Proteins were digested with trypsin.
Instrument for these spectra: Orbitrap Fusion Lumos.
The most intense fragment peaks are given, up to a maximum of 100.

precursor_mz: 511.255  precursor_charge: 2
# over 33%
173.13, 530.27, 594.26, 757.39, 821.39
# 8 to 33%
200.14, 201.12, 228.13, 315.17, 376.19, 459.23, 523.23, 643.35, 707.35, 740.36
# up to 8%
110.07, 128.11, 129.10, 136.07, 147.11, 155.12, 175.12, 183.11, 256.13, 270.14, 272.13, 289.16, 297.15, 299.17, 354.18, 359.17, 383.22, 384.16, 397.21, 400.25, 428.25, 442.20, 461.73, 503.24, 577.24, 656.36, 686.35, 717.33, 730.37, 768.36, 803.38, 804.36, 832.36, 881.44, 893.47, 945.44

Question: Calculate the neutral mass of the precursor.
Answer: Mass (neutral) 1020.495 Da, computed as (m/z − 1.00728) × 2.

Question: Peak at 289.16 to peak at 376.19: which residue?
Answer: The two peaks differ by 87.03; this matches serine (S), residue mass 87.03.

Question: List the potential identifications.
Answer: SINLAM(ox)SNR
Confidence: 0.99

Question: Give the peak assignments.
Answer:
173.13,a2
175.12,y1
183.11,b2-H2O
200.14,int IN-CO
201.12,b2
228.13,int IN
272.13,y2-NH3
289.16,y2
297.15,b3-H2O
299.17,int NLA
315.17,b3
354.18,y6²⁺
359.17,y3-NH3
376.19,y3
400.25,a4
428.25,b4
459.23,y8-NH3²⁺
523.23,y4
530.27,y5-CH4SO
577.24,y5-NH3
594.26,y5
643.35,y6-CH4SO
707.35,y6
757.39,y7-CH4SO
803.38,y7-H2O
804.36,y7-NH3
821.39,y7

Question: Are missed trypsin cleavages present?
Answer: It has none.

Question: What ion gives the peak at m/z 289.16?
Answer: The ion y2 accounts for m/z 289.16: the last 2 residues (NR), charge 1+.